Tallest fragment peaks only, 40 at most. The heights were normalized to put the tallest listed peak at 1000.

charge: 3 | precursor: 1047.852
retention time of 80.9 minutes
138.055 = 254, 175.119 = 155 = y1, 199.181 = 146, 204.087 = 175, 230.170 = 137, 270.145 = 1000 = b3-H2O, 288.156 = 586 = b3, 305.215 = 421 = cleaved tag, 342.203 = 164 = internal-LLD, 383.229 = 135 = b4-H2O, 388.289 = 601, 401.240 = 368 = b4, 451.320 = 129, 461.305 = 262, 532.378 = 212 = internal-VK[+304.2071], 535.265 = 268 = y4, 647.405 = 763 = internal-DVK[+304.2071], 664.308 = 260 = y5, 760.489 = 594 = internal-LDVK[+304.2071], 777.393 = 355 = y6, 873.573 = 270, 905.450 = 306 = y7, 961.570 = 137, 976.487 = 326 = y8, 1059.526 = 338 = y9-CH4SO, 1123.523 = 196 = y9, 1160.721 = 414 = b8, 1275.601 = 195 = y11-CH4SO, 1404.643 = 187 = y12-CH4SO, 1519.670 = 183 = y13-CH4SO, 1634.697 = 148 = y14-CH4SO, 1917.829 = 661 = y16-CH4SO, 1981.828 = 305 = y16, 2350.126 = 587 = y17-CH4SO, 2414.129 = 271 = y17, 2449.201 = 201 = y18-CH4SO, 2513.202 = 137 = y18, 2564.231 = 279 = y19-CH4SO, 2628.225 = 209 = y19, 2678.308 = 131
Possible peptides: {"SSILLDVK[+304.2071]PWDDETDM[+15.9949]AQLETC[+57.0215]VR": "99%"}
PTMs: a TMTpro tag on K8, oxidation on M16 and carbamidomethylation on C22
Molecular formula: C128[13C]7H218N32[15N]2O47S2
Intensity explained: 82%
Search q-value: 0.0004
Measured neutral mass: 3140.534 Da

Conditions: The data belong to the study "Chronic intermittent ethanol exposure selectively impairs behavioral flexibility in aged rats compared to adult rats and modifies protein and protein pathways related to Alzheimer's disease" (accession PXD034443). Sampled organism(s): Rattus norvegicus. Experimental condition: material: hippocampus; time: young adult (8 weeks old at start); tmt mix: ethanol gavage and water gavage rats; fraction: 16. Protease for the digest: trypsin. The spectra were recorded on Q Exactive HF.